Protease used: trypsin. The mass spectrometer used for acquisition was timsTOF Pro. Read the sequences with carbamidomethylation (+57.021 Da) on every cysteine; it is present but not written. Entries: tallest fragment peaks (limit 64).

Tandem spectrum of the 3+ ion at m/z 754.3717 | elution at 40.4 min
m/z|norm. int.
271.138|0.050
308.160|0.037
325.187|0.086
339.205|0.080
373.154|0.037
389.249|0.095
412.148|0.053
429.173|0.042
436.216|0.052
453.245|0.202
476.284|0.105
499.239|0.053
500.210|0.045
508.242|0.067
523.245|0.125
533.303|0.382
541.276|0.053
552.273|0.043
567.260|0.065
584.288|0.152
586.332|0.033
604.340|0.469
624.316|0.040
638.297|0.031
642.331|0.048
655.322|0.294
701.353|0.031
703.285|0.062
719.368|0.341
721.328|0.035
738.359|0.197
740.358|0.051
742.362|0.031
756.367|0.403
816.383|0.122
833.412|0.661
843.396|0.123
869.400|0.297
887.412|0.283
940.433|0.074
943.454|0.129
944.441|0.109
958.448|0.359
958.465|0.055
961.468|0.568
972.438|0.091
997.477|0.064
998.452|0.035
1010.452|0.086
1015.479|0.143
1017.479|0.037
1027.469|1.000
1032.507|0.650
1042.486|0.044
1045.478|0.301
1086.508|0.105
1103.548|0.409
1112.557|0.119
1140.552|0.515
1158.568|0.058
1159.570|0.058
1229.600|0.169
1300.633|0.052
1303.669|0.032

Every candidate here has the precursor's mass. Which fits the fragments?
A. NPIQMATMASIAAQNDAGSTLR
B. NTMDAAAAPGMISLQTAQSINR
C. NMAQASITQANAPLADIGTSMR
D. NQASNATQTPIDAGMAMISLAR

It is A, NPIQMATMASIAAQNDAGSTLR. b and y ions matched to peaks: 22 for A, 0 for B, 0 for C and 0 for D.

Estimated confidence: 0.99
Fragment ions: 271.138 internal AAQ, 308.160 b3-NH3, 325.187 b3, 339.205 internal PIQ, 389.249 y3, 429.173 internal AQND, 436.216 b4-NH3, 453.245 b4, 476.284 y4, 508.242 y10-NH3++, 533.303 y5, 541.276 internal PIQMA, 552.273 y11++, 567.260 b5-NH3, 584.288 b5, 586.332 y6-H2O, 604.340 y6, 638.297 b6-NH3, 642.331 internal PIQMAT, 655.322 b6, 701.353 y7-H2O, 719.368 y7, 738.359 b7-H2O, 756.367 b7, 816.383 y8-NH3, 833.412 y8, 869.400 b8-H2O, 887.412 b8, 940.433 b9-H2O, 943.454 y9-H2O, 944.441 y9-NH3, 958.448 b9, 961.468 y9, 1015.479 y10-NH3, 1017.479 a10, 1027.469 b10-H2O, 1032.507 y10, 1045.478 b10, 1086.508 y11-NH3, 1103.548 y11, 1140.552 b11-H2O, 1158.568 b11, 1159.570 b11 isotope, 1229.600 b12, 1300.633 b13, 1303.669 y13